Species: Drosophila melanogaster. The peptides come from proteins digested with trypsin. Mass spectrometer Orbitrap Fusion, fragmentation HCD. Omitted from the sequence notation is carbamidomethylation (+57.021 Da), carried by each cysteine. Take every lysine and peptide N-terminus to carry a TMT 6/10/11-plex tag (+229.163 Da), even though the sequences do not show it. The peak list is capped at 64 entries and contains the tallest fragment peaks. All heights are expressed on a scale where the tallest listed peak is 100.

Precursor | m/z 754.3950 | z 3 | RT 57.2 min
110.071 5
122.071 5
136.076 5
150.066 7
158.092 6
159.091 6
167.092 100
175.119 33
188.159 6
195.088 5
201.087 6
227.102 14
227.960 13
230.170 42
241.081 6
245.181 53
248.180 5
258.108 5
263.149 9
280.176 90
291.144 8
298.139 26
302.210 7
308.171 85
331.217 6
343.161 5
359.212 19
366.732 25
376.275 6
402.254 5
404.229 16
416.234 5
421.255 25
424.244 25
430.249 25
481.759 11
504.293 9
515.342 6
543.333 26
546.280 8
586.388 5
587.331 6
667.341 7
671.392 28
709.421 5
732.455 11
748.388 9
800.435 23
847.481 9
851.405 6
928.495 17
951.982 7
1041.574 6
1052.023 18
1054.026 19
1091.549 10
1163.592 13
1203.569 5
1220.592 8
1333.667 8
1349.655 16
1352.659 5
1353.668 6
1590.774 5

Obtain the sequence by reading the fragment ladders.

Precursor at m/z 754.3950 and 3+, hence neutral mass 2260.163 Da.

From a start of water plus a proton (19.018), the y ions read from the C-terminal end:
y1 175.119: +156.101 = R
y? 732.455: +557.336 = a gap that this step does not resolve
y? 847.481: +115.026 = D
y? 1091.549: +244.068 = a gap that may be D + E (this step gives no order)
y? 1220.592: +129.043 = E
y? 1333.667: +113.075 = L/I
y? 1590.774: +257.107 = a gap that may be A + W, or E + Q (this step gives no order)
MH+ minus the last y ion: 670.40 = a gap that this step does not resolve

b fragments, read from the N-terminus, starting with one proton (1.007):
b1 359.212: +358.205 = E with the terminal +229.16
b2 430.249: +71.037 = A
b3 543.333: +113.084 = L/I
b4 671.392: +128.059 = Q
b5 800.435: +129.043 = E
b6 928.495: +128.060 = Q
b7 1041.574: +113.079 = L/I

Combined: EALQEQLE<244.068>D<557.336>R. These steps give only the mass of each gap. Each L may be isoleucine.

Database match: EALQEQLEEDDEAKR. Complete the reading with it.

The gap of 244.068 is ED, calculated 244.070.
The gap of 557.336 is EAK(tmt), calculated 557.338.
Its calculated mass is 2260.159 Da, and the precursor gives 2260.163.

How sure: 99%
Peaks accounted for: 158.092 y1-NH3 | 175.119 y1 | 230.170 tag ion | 302.210 y3++ | 331.217 a1 | 359.212 b1 | 366.732 y4++ | 402.254 a2 | 424.244 y5++ | 430.249 b2 | 481.759 y6++ | 515.342 a3 | 543.333 b3 | 546.280 y7++ | 586.388 y3-NH3 | 667.341 y9++ | 671.392 b4 | 732.455 y4 | 748.388 precursor-H2O+++ | 800.435 b5 | 847.481 y5 | 851.405 y12-NH3++ | 928.495 b6 | 951.982 y14++ | 1041.574 b7 | 1091.549 y7 | 1203.569 y8-NH3 | 1220.592 y8 | 1333.667 y9 | 1590.774 y11